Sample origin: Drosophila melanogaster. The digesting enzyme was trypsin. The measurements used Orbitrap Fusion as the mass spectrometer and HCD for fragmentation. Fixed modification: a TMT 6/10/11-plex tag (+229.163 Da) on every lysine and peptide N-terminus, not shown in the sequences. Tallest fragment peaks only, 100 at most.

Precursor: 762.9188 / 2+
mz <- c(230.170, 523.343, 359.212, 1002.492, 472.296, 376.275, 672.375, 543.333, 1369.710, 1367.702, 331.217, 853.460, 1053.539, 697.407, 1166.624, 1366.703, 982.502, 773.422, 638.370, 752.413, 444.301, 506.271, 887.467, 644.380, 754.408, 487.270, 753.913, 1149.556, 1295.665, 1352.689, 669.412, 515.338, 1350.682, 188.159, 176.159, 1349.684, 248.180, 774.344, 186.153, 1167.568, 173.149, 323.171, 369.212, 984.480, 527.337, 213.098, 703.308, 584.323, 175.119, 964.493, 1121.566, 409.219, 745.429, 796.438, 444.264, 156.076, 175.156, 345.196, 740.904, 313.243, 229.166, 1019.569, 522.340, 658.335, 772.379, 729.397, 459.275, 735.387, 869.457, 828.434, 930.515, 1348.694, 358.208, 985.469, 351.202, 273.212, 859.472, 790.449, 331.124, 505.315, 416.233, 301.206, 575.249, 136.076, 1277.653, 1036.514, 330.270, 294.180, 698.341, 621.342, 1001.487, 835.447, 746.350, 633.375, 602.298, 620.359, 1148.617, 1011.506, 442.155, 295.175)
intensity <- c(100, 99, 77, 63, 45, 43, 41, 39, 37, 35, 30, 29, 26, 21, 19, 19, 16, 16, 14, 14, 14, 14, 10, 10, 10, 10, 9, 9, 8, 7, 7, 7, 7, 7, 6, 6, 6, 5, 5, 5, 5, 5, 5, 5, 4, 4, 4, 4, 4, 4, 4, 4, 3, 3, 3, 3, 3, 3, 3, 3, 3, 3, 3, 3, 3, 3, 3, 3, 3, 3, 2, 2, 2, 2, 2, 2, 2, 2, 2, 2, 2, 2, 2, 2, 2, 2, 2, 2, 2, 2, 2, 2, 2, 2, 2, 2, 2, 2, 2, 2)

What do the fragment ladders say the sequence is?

Precursor (2+) at m/z 762.9188: neutral mass 1523.823 Da.

y series from the C-terminal end, starting value H2O + H+ (19.018):
y1 376.275: +357.257 = K(+229.16)
y2 523.343: +147.068 = F
y3 638.370: +115.027 = D
y4 752.413: +114.043 = N
y5 853.460: +101.047 = T
y6 982.502: +129.042 = E
y7 1053.539: +71.037 = A
y8 1166.624: +113.085 = L/I
Difference between MH+ and the last y ion: 358.21 = E with the terminal +229.16

b ladder as read from the N-terminus, with a proton (1.007) as the base:
b1 359.212: +358.205 = E with the terminal +229.16
b2 472.296: +113.084 = L/I
b3 543.333: +71.037 = A
b4 672.375: +129.042 = E
b5 773.422: +101.047 = T
b6 887.467: +114.045 = N
b7 1002.492: +115.025 = D
b8 1149.556: +147.064 = F
Between the last b ion and the whole peptide (MH+ - H2O): 357.26 = K(+229.16)

The peptide in the match is ELAETNDFK, at 1523.824 Da by calculation. These steps cannot tell L from I.

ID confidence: 0.99
Peak assignments:
- 230.170: cleaved tag
- 331.124: int TND
- 331.217: a1
- 359.212: b1
- 376.275: y1
- 444.301: a2
- 472.296: b2
- 515.338: a3
- 523.343: y2
- 543.333: b3
- 620.359: y3-H2O
- 621.342: y3-NH3
- 638.370: y3
- 644.380: a4
- 672.375: b4
- 735.387: y4-NH3
- 745.429: a5
- 752.413: y4
- 753.913: p-H2O^2+
- 754.408: p-NH3^2+
- 773.422: b5
- 835.447: y5-H2O
- 853.460: y5
- 859.472: a6
- 869.457: b6-H2O
- 887.467: b6
- 964.493: y6-H2O
- 982.502: y6
- 984.480: b7-H2O
- 985.469: b7-NH3
- 1002.492: b7
- 1036.514: y7-NH3
- 1053.539: y7
- 1121.566: a8
- 1148.617: y8-H2O
- 1149.556: b8
- 1166.624: y8